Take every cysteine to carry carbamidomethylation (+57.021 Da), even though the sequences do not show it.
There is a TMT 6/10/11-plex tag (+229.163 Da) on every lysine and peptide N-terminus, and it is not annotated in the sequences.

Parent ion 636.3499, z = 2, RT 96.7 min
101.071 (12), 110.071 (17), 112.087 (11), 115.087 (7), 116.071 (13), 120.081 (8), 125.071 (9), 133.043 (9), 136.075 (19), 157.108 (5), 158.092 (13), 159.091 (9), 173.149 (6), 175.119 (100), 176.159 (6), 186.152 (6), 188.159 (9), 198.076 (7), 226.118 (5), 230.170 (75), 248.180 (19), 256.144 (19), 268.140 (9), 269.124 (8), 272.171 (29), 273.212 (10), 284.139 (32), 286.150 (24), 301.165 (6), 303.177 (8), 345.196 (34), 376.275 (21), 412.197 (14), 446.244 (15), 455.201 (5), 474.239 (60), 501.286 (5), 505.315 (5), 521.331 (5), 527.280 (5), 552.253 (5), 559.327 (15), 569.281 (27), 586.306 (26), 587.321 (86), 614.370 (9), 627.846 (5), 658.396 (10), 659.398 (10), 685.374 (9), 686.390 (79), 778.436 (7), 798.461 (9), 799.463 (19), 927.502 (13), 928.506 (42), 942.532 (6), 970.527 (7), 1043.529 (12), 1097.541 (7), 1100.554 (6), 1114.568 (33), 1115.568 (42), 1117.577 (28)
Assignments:
175.119 y1
303.177 y2
586.306 y4
685.374 y5
798.461 y6
927.502 y7
345.196 b1
474.239 b2
587.321 b3
686.390 b4
157.108 y1-H2O
158.092 y1-NH3
286.150 y2-NH3
569.281 y4-NH3
446.244 a2
559.327 a3
658.396 a4
256.144 internal-PW-CO
284.139 internal-PW
412.197 internal-PWQ
101.071 Q immonium
112.087 R-NH3 immonium
159.091 W immonium
230.170 tag ion
Putative peptide: DEIVPWQR (99%)
Modifications: only the fixed ones
Calculated mass: 1270.6873 Da
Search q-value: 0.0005
Source protein: Palmitoyl-protein thioesterase ABHD10, mitochondrial (Abhd10, Q6PE15)
Observed mass: 1270.685 Da
Residues the ladder does not order: P5-W6

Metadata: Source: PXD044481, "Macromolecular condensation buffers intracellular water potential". The analysed material came from Mus musculus. The sample: material: primary lung fibroblasts; tmt channels: control, hypoosmotic, hyperosmotic, low temperature, high temperature (duplicates) mixed in one run. Proteins were digested with trypsin. The instrument was Q Exactive, and the fragmentation method was HCD.